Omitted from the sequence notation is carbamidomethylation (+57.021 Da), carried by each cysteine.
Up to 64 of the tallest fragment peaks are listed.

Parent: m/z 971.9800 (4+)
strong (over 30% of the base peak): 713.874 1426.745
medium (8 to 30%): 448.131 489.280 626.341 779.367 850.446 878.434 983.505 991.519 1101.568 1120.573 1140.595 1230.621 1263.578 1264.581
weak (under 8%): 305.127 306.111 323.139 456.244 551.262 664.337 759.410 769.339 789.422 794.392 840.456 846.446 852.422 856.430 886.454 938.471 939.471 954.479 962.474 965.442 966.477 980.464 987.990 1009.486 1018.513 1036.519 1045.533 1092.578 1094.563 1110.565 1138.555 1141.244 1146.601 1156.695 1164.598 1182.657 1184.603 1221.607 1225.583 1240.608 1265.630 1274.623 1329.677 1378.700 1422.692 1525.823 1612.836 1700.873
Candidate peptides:
1) SMSCPSTGLTEDILTHIGNVASSVPVENFTIHGGLSR via the M+1 peak (70%)
2) SMSCPSTGLTEDILTHIGN[Deamidated]VASSVPVENFTIHGGLSR (20%)
Annotated peaks (best match):
* 306.111 = b(3)
* 448.131 = b(4)-H2O
* 456.244 = internal PSTGL
* 489.280 = y(5)
* 626.341 = y(6)
* 713.874 = y(13)²⁺
* 840.456 = y(8)
* 850.446 = y(16)²⁺
* 983.505 = y(19)-H2O²⁺
* 1101.568 = y(10)
* 1230.621 = y(11)
* 1329.677 = y(12)
* 1426.745 = y(13)
* 1525.823 = y(14)
* 1612.836 = y(15)
* 1700.873 = y(33)-H2O²⁺

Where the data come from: The sample under study is from Homo sapiens. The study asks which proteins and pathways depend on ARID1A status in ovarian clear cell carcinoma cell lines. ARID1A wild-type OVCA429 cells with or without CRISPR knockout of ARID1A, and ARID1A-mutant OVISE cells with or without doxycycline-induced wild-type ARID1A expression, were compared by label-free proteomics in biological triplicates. Sample conditions: strain: OVISE; material: cultured cells; genotype: ARID1A mutant with tet-inducible wild-type ARID1A; treatment: doxycycline (ARID1A induction); dose: 1 µg/ml; time: 96 h; medium: RPMI 1640 with 10% fetal calf serum. enzyme=trypsin. Fragmentation = HCD.